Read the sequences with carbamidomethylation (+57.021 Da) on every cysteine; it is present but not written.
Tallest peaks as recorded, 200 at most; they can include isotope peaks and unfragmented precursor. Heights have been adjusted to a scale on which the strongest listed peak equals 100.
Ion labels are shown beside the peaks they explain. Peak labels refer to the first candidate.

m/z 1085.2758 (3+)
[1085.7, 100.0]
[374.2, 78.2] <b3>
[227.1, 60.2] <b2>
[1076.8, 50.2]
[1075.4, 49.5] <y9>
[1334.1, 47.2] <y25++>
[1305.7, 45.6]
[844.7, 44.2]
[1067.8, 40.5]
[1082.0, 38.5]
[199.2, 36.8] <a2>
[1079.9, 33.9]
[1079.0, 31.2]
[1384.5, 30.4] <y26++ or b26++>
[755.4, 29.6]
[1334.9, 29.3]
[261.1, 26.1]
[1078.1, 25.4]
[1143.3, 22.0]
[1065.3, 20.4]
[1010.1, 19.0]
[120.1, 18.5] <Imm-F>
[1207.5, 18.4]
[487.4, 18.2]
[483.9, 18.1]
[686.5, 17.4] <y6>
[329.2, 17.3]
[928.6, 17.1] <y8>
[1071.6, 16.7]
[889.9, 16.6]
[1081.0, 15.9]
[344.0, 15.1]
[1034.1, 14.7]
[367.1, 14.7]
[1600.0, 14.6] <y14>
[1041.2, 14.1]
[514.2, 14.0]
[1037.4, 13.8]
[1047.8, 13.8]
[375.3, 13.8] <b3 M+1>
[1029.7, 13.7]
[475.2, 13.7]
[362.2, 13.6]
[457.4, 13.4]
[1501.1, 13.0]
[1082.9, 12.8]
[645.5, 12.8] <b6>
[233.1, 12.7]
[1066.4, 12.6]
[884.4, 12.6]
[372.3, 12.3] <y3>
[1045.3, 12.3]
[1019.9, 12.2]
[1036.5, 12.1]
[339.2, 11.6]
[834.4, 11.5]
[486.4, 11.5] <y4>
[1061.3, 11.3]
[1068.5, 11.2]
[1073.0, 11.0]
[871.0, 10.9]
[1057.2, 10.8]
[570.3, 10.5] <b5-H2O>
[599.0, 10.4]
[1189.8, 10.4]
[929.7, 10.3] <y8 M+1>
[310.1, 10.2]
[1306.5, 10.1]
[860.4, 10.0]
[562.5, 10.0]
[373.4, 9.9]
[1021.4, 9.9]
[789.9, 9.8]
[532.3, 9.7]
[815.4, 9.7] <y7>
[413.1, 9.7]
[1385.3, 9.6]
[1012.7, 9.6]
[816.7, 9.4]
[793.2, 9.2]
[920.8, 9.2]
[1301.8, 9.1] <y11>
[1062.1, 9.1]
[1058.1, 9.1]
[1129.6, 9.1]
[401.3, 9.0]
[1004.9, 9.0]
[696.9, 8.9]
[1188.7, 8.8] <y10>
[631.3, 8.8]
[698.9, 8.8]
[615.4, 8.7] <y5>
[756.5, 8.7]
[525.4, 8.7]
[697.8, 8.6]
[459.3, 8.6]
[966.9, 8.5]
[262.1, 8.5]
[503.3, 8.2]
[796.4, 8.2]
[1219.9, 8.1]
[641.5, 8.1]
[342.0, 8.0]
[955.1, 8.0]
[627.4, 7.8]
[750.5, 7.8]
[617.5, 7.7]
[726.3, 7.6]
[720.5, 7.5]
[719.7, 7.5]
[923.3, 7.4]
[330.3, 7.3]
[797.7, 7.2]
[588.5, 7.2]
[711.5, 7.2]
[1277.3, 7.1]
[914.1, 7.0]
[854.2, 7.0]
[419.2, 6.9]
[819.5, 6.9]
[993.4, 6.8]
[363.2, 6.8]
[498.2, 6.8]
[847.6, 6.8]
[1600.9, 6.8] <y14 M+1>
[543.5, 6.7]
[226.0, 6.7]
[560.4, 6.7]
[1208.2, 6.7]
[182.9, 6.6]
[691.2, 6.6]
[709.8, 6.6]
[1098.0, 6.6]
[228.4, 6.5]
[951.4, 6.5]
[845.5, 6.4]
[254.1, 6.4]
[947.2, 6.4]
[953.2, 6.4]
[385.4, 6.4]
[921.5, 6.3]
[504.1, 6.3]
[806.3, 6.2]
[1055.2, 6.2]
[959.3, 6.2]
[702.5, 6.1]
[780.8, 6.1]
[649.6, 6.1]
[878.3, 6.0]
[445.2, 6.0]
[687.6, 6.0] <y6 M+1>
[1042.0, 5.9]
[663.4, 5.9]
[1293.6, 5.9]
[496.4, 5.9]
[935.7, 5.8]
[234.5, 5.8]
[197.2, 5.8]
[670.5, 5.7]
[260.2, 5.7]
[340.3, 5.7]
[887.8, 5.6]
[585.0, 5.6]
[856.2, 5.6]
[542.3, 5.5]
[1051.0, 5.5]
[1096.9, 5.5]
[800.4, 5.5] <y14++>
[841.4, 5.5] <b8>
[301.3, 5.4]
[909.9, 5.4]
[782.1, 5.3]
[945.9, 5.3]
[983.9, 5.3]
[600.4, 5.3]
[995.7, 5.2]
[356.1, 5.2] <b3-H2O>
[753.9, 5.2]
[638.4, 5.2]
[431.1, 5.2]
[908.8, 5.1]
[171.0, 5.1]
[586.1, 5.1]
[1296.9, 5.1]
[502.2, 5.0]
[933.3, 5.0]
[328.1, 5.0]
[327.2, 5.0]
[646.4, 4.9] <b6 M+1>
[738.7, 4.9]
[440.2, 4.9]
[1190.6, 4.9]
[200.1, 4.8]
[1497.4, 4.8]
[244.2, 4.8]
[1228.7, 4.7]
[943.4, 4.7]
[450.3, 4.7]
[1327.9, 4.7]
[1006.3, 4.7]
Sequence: IIFLTGPVEDQGASLIVAQLLFLEAENPKK 99%
Monoisotopic mass: 3252.8010 Da
Error: +1.4 ppm
Share of listed intensity explained: 21%
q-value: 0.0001
Source protein: ATP-dependent Clp protease proteolytic subunit (clpP, A9W5F5)
Position in protein: 38-67
Organism: Methylorubrum extorquens

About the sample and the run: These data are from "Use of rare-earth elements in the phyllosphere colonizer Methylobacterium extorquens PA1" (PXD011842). Organism of origin: Methylorubrum extorquens PA1. Sample details: strain: PA1; material: bacterial cells; setting: in planta (Arabidopsis thaliana phyllosphere). Digestion protease: trypsin. Instrument and fragmentation method: Orbitrap Fusion, HCD. MS2 resolution: low (0.5 m/z tolerance).